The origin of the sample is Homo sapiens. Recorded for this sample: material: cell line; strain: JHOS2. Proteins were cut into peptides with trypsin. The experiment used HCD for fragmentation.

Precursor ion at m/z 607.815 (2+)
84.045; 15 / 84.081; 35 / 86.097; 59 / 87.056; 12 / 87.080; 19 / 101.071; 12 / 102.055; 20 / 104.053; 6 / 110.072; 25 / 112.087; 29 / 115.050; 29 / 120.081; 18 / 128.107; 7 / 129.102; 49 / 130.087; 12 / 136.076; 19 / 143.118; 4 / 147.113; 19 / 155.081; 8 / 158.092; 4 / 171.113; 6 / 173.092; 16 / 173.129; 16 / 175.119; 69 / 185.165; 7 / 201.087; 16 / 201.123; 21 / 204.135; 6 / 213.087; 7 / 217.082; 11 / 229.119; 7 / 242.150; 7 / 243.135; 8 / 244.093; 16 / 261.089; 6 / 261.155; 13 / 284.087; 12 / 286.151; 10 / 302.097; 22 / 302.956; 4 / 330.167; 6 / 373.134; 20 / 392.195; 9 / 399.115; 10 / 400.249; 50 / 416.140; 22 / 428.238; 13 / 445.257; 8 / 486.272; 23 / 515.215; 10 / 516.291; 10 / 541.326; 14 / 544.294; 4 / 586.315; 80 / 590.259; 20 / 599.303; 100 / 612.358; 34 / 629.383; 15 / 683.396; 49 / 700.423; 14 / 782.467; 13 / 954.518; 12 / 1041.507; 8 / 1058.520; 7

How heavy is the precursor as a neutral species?
1213.615 Da, i.e. (m/z − 1.00728) × 2.

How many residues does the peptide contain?
Its length is 11 residues.

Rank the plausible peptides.
(+43.01)-AEGDVAALNRR, 99%

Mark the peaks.
- 599.303: parent-17^2
- 175.119: y1
- 86.097: immonium L/I
- 400.249: y7^2
- 683.396: y6-17
- 612.358: y5-17
- 115.050: b1
- 112.087: immonium R-17
- 486.272: y9^2
- 302.097: int. EGD
- 416.140: b4
- 102.055: immonium E
- 244.093: b2
- 629.383: y5
- 84.045: immonium E-18
- 541.326: y4-17
- 700.423: y6
- 428.238: y3-17
- 782.467: y7-17
- 87.056: a1
- 284.087: int. EGD-18
- 954.518: y9-17
- 515.215: b5
- 445.257: y3
- 242.150: int. VAA
- 171.113: int. VA
- 158.092: y1-17
- 143.118: int. VA-28

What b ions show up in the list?
b1, b2, b4 and b5.

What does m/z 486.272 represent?
Ion: y9^2. m/z: 486.272. Corresponds to the last 9 residues (GDVAALNRR), charge 2+.

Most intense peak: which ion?
The ion at m/z 599.303 is parent-17^2, corresponding to the whole peptide after loss of ammonia.

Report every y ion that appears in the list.
y1, y3, y5, y6, y7 and y9.